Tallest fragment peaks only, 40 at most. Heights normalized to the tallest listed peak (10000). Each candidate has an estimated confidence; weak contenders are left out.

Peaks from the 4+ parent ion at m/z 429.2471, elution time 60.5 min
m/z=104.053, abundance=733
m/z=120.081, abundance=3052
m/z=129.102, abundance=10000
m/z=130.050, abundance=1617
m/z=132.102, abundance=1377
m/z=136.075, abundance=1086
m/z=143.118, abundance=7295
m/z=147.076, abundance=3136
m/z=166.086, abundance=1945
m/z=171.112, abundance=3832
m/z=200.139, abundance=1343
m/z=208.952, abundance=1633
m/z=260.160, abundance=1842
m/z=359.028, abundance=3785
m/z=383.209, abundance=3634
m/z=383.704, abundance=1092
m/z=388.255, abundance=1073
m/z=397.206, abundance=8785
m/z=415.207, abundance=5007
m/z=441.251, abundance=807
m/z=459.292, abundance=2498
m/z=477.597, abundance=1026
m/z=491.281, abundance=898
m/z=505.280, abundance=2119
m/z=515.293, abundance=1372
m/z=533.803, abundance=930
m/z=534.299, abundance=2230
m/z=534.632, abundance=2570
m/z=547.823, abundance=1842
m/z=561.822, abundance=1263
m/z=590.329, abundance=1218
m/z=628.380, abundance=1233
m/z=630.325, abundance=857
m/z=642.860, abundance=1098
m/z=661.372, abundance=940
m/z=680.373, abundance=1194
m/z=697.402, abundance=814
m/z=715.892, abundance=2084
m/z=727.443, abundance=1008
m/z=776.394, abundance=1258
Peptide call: LGLANKNVKDAMAKIQ
Confidence: confident
Alternative assignments: n/a
Elemental formula: C74H132N22O22S | Precursor mass error: -0.8 ppm | Bond coverage: 11 of 15 | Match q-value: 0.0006 | Source protein: Reticulon-4 (RTN4, Q9NQC3) | Protein positions: 1166-1181 | Species: Homo sapiens | Precursor neutral mass: 1712.959 Da
Peaks accounted for: 104.053 -> imm. M, 130.050 -> y1-NH3, 143.118 -> a2, 147.076 -> y1, 171.112 -> b2, 260.160 -> y2, 388.255 -> y3, 459.292 -> y4, 477.597 -> y13(3+), 515.293 -> y14(3+), 534.299 -> y15(3+), 534.632 -> y15(3+)+i, 590.329 -> y5, 661.372 -> y6, 680.373 -> y12(2+), 715.892 -> y13(2+), 776.394 -> y7

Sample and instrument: Species sampled: Homo sapiens. Recorded for this sample: material: prefrontal cortex, sarkosyl-insoluble filament extract; clinical group: FTLD-TDP type C; extract: sarkosyl-insoluble, chymotrypsin digest; fraction: 4. Protease: chymotrypsin. Mass spectrometer Q Exactive Plus, fragmentation HCD.